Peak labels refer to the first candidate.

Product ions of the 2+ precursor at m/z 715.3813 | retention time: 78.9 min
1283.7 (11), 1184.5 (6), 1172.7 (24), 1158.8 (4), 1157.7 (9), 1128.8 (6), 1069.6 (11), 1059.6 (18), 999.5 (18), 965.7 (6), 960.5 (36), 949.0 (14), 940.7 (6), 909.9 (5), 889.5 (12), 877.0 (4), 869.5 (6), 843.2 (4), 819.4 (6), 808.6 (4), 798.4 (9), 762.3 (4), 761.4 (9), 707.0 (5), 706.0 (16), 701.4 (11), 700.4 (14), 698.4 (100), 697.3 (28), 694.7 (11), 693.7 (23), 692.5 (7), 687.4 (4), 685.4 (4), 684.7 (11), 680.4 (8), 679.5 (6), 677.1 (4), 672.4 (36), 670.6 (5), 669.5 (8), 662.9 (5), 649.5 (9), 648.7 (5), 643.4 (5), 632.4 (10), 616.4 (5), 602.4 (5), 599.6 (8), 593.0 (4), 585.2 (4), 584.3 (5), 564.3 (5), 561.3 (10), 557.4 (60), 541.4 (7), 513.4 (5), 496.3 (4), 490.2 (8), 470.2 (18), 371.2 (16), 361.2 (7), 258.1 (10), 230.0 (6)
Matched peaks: 361.2 [y3], 490.2 [y4], 561.3 [y5], 632.4 [y6], 761.4 [y7], 889.5 [y8], 960.5 [y9], 1059.6 [y10], 1172.7 [y11], 643.4 [y12++], 258.1 [b2], 371.2 [b3], 470.2 [b4], 541.4 [b5], 669.5 [b6], 798.4 [b7], 869.5 [b8], 1069.6 [b10], 1283.7 [b12], 513.4 [a5], 762.3 [y7 iso1]
Potential peptides:
1. [+57.0215]-SILVAQEAAEDVK: 0.85
Mods: carbamidomethylation on the N-terminus
Molecular formula: C61H104N16O23
Explained intensity: 32%
Bonds covered: 11 of 12
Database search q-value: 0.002
From protein: Septum site-determining protein DivIVA (divIVA, P71021)
Position in protein: 70-82
Organism: Bacillus subtilis
Order not shown by the fragments: D11-V12

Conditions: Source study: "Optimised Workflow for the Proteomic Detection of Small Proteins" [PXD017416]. Biological source: Bacillus subtilis subsp. subtilis str. 168. The sample: strain: 168 trp+; material: cells; extract: Lys-C digest; method: LTQ Orbitrap Elite, CID. The experiment used CID for fragmentation. Fragment masses are of low resolution, good to about 0.5 m/z.